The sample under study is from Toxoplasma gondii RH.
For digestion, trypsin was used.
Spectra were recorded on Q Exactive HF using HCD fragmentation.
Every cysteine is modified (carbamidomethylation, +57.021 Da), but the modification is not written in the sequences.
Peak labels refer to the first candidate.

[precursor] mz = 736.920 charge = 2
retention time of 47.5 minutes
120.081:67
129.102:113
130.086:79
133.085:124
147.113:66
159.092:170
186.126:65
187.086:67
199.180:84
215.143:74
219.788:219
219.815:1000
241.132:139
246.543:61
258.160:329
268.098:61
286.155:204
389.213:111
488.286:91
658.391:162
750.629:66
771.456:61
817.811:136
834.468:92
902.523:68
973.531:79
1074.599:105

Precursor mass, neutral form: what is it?
The expression (m/z − 1.00728) × 2 evaluates to 1471.825 Da.

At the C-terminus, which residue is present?
Lysine, written K.

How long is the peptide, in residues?
It contains 15 residues.

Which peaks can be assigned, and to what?
m/z 129.102: y1-H2O
m/z 130.086: y1-NH3
m/z 147.113: y1
m/z 159.092: imm. W
m/z 258.160: a2
m/z 286.155: b2
m/z 389.213: y5
m/z 488.286: y6
m/z 658.391: y8
m/z 902.523: y10
m/z 973.531: y11
m/z 1074.599: y12

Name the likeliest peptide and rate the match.
WVITAMLGLVGGAGK [0.99]

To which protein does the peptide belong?
Rhoptry neck protein RON8 (TGVEG_306060, A0A125YRV5), residues 1292 to 1306; it is shared, with other genes numbering 1.

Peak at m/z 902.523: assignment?
mz=902.523; ion=y10; description=the last 10 residues (MLGLVGGAGK), charge 1+